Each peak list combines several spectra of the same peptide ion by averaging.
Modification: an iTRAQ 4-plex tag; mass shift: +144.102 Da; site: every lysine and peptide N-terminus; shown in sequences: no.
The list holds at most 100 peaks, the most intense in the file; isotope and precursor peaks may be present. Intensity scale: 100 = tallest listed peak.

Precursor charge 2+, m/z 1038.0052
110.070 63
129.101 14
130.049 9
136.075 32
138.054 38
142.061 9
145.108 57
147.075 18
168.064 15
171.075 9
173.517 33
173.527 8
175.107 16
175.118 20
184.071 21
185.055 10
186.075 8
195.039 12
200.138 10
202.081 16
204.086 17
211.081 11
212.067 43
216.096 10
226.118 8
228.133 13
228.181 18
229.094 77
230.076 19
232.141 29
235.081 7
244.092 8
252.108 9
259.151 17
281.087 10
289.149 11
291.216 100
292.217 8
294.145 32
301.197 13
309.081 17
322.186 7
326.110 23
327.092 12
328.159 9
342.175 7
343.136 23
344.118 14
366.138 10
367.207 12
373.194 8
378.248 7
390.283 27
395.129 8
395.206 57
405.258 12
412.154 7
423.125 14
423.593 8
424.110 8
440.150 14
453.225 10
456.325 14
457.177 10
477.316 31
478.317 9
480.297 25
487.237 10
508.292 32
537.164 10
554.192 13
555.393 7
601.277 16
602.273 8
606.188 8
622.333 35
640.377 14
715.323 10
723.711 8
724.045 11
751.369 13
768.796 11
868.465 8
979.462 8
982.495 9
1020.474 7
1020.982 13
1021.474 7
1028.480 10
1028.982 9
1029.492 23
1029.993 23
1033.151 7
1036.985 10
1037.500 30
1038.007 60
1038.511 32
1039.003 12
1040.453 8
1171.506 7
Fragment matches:
y1 +K	291.216
y2 +V	390.283
y3 +S	477.316
y4 +Y	640.377
y6 +NN	868.465
y7 +N	982.495
b1 +S	232.141
b2 +Y	395.206
b3 +I	508.292
b4 +N	622.333
b5 +E	751.369
b7 +NN	979.462
a2	367.207
a3	480.297
precursor-NH3++	1029.492
precursor++	1038.007
int(NNN)	343.136
int(NNNN)	457.177
Imm-Y	136.075
cleaved tag	145.108
y1 isotope	292.217
y3 isotope	478.317
precursor-NH3++ isotope	1029.993
precursor++ isotope	1038.511
precursor++ 2nd isotope	1039.003
Sequence: SYINENNNNNNYSVK (prob. 99%)
Modifications: only the fixed ones; Calculated monoisotopic mass: 2073.9959 Da; Intensity explained: 39%; Cleavages seen: 12 of 14; Stretches of unproven order: none

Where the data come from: Organism(s): Plasmodium falciparum. The experiment used HCD for fragmentation.